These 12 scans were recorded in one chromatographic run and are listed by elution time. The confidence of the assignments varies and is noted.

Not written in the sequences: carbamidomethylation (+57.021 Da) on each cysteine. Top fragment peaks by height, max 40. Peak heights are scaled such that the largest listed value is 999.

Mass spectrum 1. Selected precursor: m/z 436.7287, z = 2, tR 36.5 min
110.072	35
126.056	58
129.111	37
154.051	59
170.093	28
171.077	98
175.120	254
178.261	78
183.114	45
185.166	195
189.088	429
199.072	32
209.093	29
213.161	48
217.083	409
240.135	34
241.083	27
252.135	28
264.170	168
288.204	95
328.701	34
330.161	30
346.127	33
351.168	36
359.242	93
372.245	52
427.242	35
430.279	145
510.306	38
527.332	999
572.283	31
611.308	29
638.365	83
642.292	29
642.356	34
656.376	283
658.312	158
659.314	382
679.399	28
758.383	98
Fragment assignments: {"175.12": "y1 +R", "288.20": "y2 +I", "359.24": "y3 +A", "430.28": "y4 +A", "527.33": "y5 +P", "264.17": "y5 2+", "656.38": "y6 +E", "217.08": "b2 +SE", "346.13": "b3 +E", "510.31": "y5-NH3", "638.37": "y6-H2O", "199.07": "b2-H2O", "189.09": "a2", "240.14": "internal PAA"}
ID: SEEPAAIR, probability 99%

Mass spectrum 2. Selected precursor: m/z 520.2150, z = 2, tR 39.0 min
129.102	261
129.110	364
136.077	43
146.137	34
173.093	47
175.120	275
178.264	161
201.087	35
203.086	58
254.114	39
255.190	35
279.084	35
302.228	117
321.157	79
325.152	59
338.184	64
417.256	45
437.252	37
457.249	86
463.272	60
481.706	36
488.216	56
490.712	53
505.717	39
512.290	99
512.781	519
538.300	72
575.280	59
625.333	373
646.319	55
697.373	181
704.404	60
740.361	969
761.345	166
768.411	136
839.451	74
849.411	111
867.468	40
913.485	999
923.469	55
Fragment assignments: {"175.12": "y1 +R", "575.28": "y5", "646.32": "y6 +A", "761.35": "y7 +D", "279.08": "b2 +M[+15.9949]M", "488.22": "p-CH4SO 2+"}
ID: M[+15.9949]MDAAEAER, probability 60%; MM[+15.9949]DAAEAER, probability 30%

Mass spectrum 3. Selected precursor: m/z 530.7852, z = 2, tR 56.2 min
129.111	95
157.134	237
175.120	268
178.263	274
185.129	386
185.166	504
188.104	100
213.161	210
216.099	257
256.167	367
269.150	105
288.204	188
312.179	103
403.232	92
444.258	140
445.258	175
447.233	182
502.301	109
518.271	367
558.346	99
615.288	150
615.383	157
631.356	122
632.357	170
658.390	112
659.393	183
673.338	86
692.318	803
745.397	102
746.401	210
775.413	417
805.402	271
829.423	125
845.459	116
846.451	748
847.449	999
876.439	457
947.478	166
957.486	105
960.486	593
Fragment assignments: {"175.12": "y1 +R", "445.26": "y5", "692.32": "y7 +CS", "805.40": "y8 +L", "876.44": "y9 +A", "947.48": "y10 +A", "185.13": "b2 +LA", "256.17": "b3 +A", "157.13": "a2"}
ID: LAALCSAAGAR, probability 99%
Likely co-fragmented peptide: LVTNLASNAR, 2+, precursor 529.80. Ions: b2 213.16, y4 447.23, y5 518.27, y6 631.36, y7 745.40, y8 846.45

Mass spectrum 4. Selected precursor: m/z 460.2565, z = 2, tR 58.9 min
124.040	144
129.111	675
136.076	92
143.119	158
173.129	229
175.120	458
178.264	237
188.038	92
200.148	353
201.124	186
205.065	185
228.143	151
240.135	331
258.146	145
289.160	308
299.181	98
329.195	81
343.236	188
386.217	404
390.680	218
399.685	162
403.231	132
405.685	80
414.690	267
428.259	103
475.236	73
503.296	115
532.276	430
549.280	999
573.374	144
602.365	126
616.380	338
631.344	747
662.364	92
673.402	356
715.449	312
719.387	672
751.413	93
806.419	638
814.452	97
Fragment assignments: {"175.12": "y1 +R", "329.20": "y3 +PG", "386.22": "y4 +G", "549.28": "y5 +Y", "662.36": "y6 +I", "719.39": "y7 +G", "806.42": "y8 +S", "201.12": "b2 +LS", "258.15": "b3 +G", "240.14": "b3-H2O", "173.13": "a2", "136.08": "Imm-Y"}
ID: LSGIYGPGR, probability 99%

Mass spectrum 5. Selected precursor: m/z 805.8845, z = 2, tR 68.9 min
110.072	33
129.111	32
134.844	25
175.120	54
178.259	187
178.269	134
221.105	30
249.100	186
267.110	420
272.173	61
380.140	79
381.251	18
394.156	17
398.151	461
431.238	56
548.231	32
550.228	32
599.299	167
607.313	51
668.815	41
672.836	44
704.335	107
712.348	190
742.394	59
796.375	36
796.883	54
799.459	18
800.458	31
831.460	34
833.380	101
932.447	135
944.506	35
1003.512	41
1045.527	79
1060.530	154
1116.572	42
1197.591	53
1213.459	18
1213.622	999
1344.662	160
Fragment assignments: {"175.12": "y1 +R", "431.24": "y4 +QAG", "704.34": "y7 +GTD", "833.38": "y8 +E", "932.45": "y9 +V", "1045.53": "y10 +L", "1116.57": "y11 +A", "1213.62": "y12 +P", "607.31": "y12 2+", "1344.66": "y13 +M", "672.84": "y13 2+", "267.11": "b2 +EH", "398.15": "b3 +M", "249.10": "b2-H2O", "380.14": "b3-H2O", "548.23": "b5-H2O", "796.88": "p-H2O 2+", "381.25": "internal PALV", "110.07": "Imm-H"}
ID: EHMPALVEGTDQAGR, probability 99%

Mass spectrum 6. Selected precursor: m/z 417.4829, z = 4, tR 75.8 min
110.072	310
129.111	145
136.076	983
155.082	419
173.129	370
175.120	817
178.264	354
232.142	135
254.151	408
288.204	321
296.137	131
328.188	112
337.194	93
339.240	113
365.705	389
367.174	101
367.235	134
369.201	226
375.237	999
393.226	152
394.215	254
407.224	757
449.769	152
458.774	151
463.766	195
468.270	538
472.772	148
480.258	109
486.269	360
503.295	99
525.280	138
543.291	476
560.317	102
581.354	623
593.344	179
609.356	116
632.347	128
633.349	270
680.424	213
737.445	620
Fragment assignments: {"175.12": "y1 +R", "288.20": "y2 +L", "375.24": "y3 +S", "503.30": "y4 +Q", "560.32": "y5 +G", "296.14": "b3 +TGH", "367.17": "b4 +A", "480.26": "b5 +I", "593.34": "b6 +L", "365.71": "b7 2+ +H", "472.77": "b9 2+ +TL", "486.27": "y4-NH3", "543.29": "y5-NH3", "407.22": "b8-H2O 2+", "463.77": "b9-H2O 2+", "110.07": "Imm-H", "136.08": "Imm-Y"}
ID: TGHAILHTLYGQSLR, probability 99%

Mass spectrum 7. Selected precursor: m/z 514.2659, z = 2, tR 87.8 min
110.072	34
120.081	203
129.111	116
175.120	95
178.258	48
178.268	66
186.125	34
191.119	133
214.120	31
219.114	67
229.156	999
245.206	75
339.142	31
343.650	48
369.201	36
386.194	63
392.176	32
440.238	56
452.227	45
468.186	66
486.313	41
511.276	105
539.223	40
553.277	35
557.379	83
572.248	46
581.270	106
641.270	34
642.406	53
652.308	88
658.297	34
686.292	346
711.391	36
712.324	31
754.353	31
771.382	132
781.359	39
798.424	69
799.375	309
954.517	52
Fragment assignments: {"229.16": "y2 +PL", "219.11": "b2 +FA", "572.25": "b5 +ESH", "686.29": "b6 +N", "343.65": "b6 2+", "799.38": "b7 +I", "781.36": "b7-H2O", "191.12": "a2", "658.30": "a6", "771.38": "a7", "339.14": "internal SHN", "452.23": "internal SHNI", "468.19": "internal ESHN", "110.07": "Imm-H", "120.08": "Imm-F"}
ID: FAESHNIPL, probability 95%

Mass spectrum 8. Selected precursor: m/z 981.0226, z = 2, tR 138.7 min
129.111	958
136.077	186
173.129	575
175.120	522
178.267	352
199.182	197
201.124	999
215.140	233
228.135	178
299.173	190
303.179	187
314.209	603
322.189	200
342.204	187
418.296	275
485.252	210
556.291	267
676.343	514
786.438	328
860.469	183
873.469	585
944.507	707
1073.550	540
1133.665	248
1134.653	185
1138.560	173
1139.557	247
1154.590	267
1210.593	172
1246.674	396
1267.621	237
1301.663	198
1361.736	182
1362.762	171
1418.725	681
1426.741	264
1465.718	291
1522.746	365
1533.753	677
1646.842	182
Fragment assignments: {"175.12": "y1 +R", "228.14": "b2 +NL", "299.17": "b3 +A"}
ID: NLAVESLDLVQLHCPPR, probability 45%; LSGLSDVEITPM[+15.9949]KNRAGR via the M+1 peak, probability 10%

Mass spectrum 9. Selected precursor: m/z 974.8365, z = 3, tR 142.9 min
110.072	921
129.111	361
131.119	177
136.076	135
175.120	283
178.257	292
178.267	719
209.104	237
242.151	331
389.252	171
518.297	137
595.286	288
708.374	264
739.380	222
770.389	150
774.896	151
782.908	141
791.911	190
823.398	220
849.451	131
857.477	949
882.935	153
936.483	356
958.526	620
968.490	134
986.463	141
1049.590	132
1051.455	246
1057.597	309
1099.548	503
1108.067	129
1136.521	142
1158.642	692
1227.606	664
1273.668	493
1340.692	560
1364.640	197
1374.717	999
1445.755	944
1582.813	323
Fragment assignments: {"175.12": "y1 +R", "389.25": "y3 +TL", "518.30": "y4 +E", "857.48": "y7 +PIE", "958.53": "y8 +T", "1057.60": "y9 +V", "1158.64": "y10 +T", "1273.67": "y11 +D", "1374.72": "y12 +T", "1445.76": "y13 +A", "1582.81": "y14 +H", "791.91": "y14 2+", "1108.07": "y19 2+", "242.15": "b2 +LQ", "595.29": "b5 +TDH", "708.37": "b6 +I", "823.40": "b7 +D", "936.48": "b8 +L", "1099.55": "b9 +Y", "1227.61": "b10 +Q", "1340.69": "b11 +I", "739.38": "b12 2+ +H", "774.90": "b13 2+ +A", "882.94": "b15 2+ +TD", "782.91": "y14-H2O 2+", "209.10": "internal HA", "110.07": "Imm-H", "136.08": "Imm-Y"}
ID: LQTDHIDLYQIHATDTVTPIEETLR, probability 99%

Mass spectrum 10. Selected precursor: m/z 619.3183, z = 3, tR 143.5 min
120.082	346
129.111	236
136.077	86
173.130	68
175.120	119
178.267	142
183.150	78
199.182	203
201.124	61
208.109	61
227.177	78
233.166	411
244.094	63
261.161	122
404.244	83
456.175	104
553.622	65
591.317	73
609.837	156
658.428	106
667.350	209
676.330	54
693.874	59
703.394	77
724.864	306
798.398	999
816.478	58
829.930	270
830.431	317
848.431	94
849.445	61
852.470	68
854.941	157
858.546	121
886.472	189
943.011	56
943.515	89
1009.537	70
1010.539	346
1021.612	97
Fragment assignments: {"175.12": "y1 +R", "848.43": "y8", "609.84": "y11 2+ +TLR", "667.35": "y12 2+ +D", "724.86": "y13 2+ +D", "798.40": "y14 2+ +F", "854.94": "y15 2+ +L", "261.16": "b2 +FL", "233.17": "a2", "120.08": "Imm-F"}
ID: FLFDDTLRPGAAETFR, probability 90%

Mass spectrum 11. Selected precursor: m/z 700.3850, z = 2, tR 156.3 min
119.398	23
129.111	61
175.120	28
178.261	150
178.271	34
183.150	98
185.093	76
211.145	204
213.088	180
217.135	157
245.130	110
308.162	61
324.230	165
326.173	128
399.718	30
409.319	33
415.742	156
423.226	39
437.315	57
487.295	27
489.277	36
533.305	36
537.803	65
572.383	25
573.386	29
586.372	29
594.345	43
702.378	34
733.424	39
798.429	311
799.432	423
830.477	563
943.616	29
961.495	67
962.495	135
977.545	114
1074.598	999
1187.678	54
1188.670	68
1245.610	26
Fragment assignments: {"175.12": "y1 +R", "533.31": "y5", "733.42": "y7 +SI", "830.48": "y8 +P", "415.74": "y8 2+", "977.55": "y9 +F", "489.28": "y9 2+", "1074.60": "y10 +P", "537.80": "y10 2+", "1187.68": "y11 +L", "594.35": "y11 2+", "213.09": "b2 +DP", "326.17": "b3 +L", "423.23": "b4 +P", "308.16": "b3-H2O", "185.09": "a2", "183.15": "internal PL-CO", "211.15": "internal PL", "217.14": "internal PF-CO", "245.13": "internal PF"}
ID: DPLPFPSITVASR, probability 99%

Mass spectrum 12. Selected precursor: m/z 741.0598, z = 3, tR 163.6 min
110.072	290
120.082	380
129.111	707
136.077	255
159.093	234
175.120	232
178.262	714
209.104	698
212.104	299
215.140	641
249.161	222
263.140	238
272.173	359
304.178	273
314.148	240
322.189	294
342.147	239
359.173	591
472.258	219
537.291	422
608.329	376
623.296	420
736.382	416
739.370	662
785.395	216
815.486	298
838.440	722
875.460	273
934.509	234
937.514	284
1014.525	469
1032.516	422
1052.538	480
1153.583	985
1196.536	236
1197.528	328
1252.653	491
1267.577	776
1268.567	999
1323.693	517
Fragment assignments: {"175.12": "y1 +R", "272.17": "y2 +P", "537.29": "y5 +GHA", "608.33": "y6 +A", "739.37": "y7 +M", "838.44": "y8 +V", "937.51": "y9 +V", "1052.54": "y10 +D", "1153.58": "y11 +T", "1252.65": "y12 +V", "1323.69": "y13 +A", "875.46": "y18 2+", "212.10": "b2 +NP", "359.17": "b3 +F", "472.26": "b4 +I", "785.40": "b8", "342.15": "b3-NH3", "209.10": "internal HA", "314.15": "internal NAGA", "110.07": "Imm-H", "120.08": "Imm-F"}
ID: NPFINAGAIAVTDVVMAGHAPR, probability 99%

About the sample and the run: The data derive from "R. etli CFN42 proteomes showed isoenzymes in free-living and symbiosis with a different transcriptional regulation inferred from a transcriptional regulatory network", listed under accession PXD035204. Sample source (organism): Rhizobium etli CFN 42. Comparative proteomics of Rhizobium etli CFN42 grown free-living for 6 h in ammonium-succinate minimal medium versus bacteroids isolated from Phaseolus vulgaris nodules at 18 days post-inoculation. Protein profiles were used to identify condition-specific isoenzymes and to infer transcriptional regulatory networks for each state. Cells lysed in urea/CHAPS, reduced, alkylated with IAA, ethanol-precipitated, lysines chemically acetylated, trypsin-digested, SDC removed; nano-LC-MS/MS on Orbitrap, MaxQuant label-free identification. Conditions of this sample: strain: CFN42; material: bacteroids from root nodules; setting: symbiosis with Phaseolus vulgaris; time: 18 days post-inoculation. The peptides come from proteins digested with trypsin. Instrument and fragmentation method: LTQ, HCD.